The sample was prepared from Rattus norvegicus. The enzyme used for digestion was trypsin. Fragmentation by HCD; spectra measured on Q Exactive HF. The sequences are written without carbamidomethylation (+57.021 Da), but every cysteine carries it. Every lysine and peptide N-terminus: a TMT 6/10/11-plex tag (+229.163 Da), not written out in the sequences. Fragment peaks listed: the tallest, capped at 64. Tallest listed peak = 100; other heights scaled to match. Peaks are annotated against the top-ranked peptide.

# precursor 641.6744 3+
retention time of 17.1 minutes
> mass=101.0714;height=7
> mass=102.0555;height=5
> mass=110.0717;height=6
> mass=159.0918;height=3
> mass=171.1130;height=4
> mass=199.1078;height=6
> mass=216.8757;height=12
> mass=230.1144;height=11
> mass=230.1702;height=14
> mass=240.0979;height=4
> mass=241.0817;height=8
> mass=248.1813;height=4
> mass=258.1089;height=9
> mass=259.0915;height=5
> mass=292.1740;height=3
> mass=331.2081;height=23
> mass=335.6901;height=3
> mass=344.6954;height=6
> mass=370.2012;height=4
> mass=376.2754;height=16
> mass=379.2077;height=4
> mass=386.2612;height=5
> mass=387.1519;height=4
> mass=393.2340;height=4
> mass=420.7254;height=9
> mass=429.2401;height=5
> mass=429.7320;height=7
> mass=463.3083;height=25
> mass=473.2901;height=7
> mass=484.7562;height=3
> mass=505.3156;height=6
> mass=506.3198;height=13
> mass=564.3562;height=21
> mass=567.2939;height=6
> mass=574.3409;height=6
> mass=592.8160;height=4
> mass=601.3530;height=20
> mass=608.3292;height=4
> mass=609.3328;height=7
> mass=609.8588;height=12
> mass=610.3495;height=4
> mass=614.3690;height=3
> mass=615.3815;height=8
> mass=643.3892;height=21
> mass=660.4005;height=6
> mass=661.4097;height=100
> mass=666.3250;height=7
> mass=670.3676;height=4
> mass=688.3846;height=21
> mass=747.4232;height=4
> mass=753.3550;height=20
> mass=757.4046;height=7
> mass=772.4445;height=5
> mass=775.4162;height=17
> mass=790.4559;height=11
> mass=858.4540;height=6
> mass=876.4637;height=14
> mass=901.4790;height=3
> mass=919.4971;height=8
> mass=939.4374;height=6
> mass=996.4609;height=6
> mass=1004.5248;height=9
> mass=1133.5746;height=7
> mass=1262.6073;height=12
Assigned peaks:
101.0714: Q immonium
102.0555: E immonium
171.1130: internal PT-CO
199.1078: internal PT
230.1144: internal TQ
230.1702: tag ion
240.0979: internal QE-H2O
241.0817: internal EE-H2O
258.1089: internal QE
259.0915: internal EE
331.2081: y4^2+
376.2754: y1
386.2612: b2
387.1519: internal QEE
463.3083: y2
473.2901: b3
564.3562: y3
601.3530: b4
661.4097: y4
670.3676: b5-H2O
688.3846: b5
747.4232: a6
757.4046: b6-H2O
772.4445: y5-H2O
775.4162: b6
790.4559: y5
858.4540: b7-H2O
876.4637: b7
901.4790: y6-H2O
919.4971: y6
1004.5248: b8
1133.5746: b9
1262.6073: b10
Proposed sequence: GVSQSSTQEEPTSK (prob. 99%)
Modified residues: only the fixed ones; Precursor mass error: +0.8 ppm; Observed mass: 1922.001 Da; Residues the ladder does not order: G1-V2